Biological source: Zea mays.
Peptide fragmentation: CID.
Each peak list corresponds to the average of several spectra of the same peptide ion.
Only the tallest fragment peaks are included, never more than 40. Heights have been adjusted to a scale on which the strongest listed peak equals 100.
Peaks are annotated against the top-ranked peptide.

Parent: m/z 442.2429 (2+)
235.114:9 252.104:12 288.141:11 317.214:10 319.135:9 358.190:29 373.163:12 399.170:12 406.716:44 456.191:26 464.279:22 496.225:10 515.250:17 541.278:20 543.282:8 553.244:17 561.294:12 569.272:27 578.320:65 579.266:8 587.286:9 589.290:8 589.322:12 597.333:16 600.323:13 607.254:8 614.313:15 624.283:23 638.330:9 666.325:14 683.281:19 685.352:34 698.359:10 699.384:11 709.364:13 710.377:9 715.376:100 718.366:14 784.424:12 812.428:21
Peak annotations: 317.214 = y3, 464.279 = y4, 578.320 = y5, 715.376 = y6, 358.190 = y6^2+, 812.428 = y7, 406.716 = y7^2+, 624.283 = b6, 561.294 = y5-17, 288.141 = b3-18, 607.254 = b6-17, 235.114 = internal PH, 252.104 = internal HN, 319.135 = internal NFG, 399.170 = internal HNF, 456.191 = internal HNFG, 496.225 = internal PHNF, 553.244 = internal PHNFG, 666.325 = internal PHNFGL
Peptide: APHNFGLK
Chance of being right: 99%
Modified residues: none
Molecular formula: C41H62N12O10
Residues the ladder does not order: L7-K8